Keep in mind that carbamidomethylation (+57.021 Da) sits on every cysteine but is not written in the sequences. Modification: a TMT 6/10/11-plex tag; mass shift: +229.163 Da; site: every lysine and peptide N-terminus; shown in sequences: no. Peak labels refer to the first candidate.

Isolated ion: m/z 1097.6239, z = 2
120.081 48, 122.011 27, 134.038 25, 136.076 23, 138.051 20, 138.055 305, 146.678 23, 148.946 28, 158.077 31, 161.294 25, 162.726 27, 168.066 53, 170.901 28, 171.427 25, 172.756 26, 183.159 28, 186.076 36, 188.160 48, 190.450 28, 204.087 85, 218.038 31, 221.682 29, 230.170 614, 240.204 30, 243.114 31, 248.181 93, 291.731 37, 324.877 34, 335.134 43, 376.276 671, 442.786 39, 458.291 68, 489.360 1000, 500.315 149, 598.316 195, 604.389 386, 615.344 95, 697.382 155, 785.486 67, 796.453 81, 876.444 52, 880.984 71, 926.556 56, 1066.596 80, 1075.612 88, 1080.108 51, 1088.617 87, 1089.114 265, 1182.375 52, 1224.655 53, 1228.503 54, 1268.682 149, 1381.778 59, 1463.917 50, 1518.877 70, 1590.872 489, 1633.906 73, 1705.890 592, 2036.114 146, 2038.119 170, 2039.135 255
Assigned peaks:
| m/z | ion |
|---|---|
| 376.276 | y1 |
| 489.360 | y2 |
| 604.389 | y3 |
| 1066.596 | y7 |
| 1268.682 | y9 |
| 1381.778 | y10 |
| 500.315 | b2 |
| 615.344 | b3 |
| 926.556 | b6 |
| 1590.872 | b12 |
| 1705.890 | b13 |
| 598.316 | b3-NH3 |
| 697.382 | b4-NH3 |
| 796.453 | b5-NH3 |
| 1088.617 | precursor-H2O^2 |
| 1089.114 | precursor-NH3^2 |
| 120.081 | imm F |
| 230.170 | whole tag |
Peptide matches:
1) NRDVVLTTTFVDDIK [very high]
Monoisotopic mass: 2193.2411 Da; Matched intensity: 67%; Bonds covered: 8 of 14; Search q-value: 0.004; Taxon: Homo sapiens; Observed mass: 2193.233 Da; Residues the ladder does not order: N1-R2, T9-D12

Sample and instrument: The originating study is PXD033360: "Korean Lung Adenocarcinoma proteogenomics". Source organism: Homo sapiens. Experimental condition: material: lung tissue; clinical group: never-smoker lung adenocarcinoma without EGFR or ALK alteration; extract: tryptic peptides, high-pH reversed-phase fraction, global proteome; fraction: 16. Proteolysis was carried out with trypsin. Run on Q Exactive, fragmented with HCD.